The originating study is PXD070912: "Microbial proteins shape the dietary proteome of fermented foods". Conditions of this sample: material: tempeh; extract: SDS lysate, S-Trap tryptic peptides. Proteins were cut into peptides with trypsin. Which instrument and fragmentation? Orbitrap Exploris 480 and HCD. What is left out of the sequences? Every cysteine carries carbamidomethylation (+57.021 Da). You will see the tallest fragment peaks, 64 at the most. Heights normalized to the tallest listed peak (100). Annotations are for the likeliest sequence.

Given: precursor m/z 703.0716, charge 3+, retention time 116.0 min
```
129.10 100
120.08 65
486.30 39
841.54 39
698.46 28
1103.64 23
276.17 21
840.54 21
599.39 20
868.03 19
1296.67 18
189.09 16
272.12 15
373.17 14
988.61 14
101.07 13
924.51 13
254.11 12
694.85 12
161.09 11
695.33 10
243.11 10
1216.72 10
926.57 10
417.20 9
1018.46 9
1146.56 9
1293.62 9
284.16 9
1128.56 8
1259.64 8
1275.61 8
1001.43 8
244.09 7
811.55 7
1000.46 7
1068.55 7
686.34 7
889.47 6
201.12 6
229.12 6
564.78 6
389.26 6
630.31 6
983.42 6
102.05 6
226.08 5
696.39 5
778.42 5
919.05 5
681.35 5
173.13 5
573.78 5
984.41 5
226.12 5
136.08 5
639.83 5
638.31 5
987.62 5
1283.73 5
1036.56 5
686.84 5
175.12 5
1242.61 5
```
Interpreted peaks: 102.05 [immonium E], 175.12 [y1], 254.11 [b3-18], 272.12 [b3], 373.17 [b4], 389.26 [y3], 486.30 [y4], 599.39 [y5], 639.83 [b12-18(2+)], 696.39 [b7], 698.46 [y6], 811.55 [y7], 868.03 [y15(2+)], 926.57 [y8], 1068.55 [b10], 1283.73 [y11], 1296.67 [b12]
Interpretation: (ac)-ASATPLLKDELDIVIPTIR [99%]
Modifications: acetylation on the N-terminus
Elemental formula: C95H163N23O30
Calculated monoisotopic mass: 2106.1936 Da
Precursor mass error: -0.3 ppm
Bonds covered: 12 of 18
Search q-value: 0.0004
Residues the ladder does not order: A1-A3, P5-L7, D9-E10, T17-I18